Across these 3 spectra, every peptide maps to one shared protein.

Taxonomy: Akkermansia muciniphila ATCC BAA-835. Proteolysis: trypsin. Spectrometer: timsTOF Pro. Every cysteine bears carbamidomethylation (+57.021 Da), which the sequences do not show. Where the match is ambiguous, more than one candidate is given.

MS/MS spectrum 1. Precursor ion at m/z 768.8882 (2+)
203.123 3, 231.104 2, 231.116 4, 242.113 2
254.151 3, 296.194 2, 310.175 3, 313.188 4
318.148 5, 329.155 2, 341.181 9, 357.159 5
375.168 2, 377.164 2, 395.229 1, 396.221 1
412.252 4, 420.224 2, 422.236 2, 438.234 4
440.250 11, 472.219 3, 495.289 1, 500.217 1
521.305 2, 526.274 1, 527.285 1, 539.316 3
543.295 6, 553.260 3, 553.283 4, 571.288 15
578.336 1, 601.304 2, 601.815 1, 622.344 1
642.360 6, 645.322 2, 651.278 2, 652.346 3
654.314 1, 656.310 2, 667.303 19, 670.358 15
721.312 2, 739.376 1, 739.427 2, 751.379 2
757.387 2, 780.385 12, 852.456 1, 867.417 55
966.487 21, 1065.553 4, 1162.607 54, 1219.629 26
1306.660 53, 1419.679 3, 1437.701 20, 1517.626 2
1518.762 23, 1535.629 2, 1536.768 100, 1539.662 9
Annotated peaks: prec = 1536.768; y7 = 867.417; y10 = 1162.607; y12 = 1306.660; y11 = 1219.629; y8 = 966.487; y13 = 1437.701; y5 = 667.303; b6 = 571.288; b7 = 670.358; y6 = 780.385; internal SGPV = 341.181; a7 = 642.360; a6 = 543.295; b4-H2O = 357.159; b3 = 318.148; y3 = 438.234; b6-H2O = 553.283; y9 = 1065.553; b2 = 231.116; internal GPV = 254.151; b5 = 472.219; y13-H2O = 1419.679; y4 = 553.260; y2 = 310.175; b7-H2O = 652.346; a2 = 203.123; internal SGP = 242.113; b4 = 375.168; y12-NH3²⁺ = 645.322; b8 = 757.387; internal PVV = 296.194; y3-H2O = 420.224; b8-H2O = 739.376; b9-H2O = 852.456
ID: VMSGPVVSINDQYK
Est. probability: 0.99

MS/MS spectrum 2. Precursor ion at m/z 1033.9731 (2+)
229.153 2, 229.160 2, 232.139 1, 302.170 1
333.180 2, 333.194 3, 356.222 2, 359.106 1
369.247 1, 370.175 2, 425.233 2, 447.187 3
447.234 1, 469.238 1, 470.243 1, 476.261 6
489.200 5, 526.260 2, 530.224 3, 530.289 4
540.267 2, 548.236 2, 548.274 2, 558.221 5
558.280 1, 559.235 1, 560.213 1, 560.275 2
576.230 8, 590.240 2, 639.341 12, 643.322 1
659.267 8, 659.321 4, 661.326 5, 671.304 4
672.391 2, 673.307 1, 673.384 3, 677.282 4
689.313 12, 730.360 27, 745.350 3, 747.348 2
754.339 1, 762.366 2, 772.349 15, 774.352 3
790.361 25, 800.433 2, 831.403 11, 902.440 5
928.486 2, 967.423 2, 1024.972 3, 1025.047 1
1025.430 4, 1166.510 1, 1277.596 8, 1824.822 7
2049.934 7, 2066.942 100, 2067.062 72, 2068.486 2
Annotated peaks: prec = 2066.942; y6 = 730.360; b7 = 790.361; b7-H2O = 772.349; b6 = 689.313; y7 = 831.403; y11 = 1277.596; b5 = 576.230; y16 = 1824.822; b4 = 489.200; y8 = 902.440; b5-H2O = 558.221; b6-H2O = 671.304; internal MDSL = 447.187; y3 = 333.194; prec-H2O²⁺ = 1024.972; a7 = 762.366; a5 = 548.236; y4 = 447.234; internal SLT = 302.170; y2 = 232.139
ID: IEMDSLTPDYATPWNTGR
Est. probability: 0.99
Probable second peptide in the scan: NPGTVGLPM[Oxidation]EAALQPVPGFR (2+, m/z 1034.04): b5 = 469.238; y4 = 476.261; b6 = 526.260; b7 = 639.341; y7 = 800.433

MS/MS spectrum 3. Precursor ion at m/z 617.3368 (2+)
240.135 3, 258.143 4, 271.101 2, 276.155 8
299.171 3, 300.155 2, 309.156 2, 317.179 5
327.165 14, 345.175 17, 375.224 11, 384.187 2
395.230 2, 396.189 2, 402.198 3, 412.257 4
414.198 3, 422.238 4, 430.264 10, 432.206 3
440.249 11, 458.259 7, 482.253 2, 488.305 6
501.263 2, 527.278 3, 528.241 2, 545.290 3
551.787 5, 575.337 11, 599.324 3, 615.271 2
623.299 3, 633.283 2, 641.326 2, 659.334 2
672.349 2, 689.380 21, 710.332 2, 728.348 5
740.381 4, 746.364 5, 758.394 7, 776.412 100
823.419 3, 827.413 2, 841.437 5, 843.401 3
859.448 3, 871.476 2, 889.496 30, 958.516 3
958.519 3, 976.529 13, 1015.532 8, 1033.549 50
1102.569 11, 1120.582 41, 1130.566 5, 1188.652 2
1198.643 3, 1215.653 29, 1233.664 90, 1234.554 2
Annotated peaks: y7 = 776.412; prec = 1233.664; y10 = 1033.549; y11 = 1120.582; y8 = 889.496; y6 = 689.380; b4 = 345.175; b4-H2O = 327.165; y9 = 976.529; y3 = 375.224; y5 = 575.337; y11-H2O = 1102.569; b5-H2O = 440.249; a5 = 430.264; y2 = 276.155; y10-H2O = 1015.532; b5 = 458.259; y7-H2O = 758.394; y4 = 488.305; a4 = 317.179; y11-H2O²⁺ = 551.787; b8 = 746.364; b8-H2O = 728.348; b9-H2O = 841.437; b3 = 258.143; b3-H2O = 240.135; b9 = 859.448; b10 = 958.519; b6 = 545.290; b6-H2O = 527.278; internal SISN = 402.198; b7-H2O = 641.326; y6-NH3 = 672.349; b7 = 659.334
ID: LSGSISNSIVEK
Est. probability: 0.99

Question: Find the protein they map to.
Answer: 2-alkenal reductase (Amuc_0669, B2UPX1).

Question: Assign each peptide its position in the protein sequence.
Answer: VMSGPVVSINDQYK (38-51), IEMDSLTPDYATPWNTGR (56-73), LSGSISNSIVEK (434-445).

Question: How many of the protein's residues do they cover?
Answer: Of the 524 residues in the protein, the peptides cover 44, or 8%.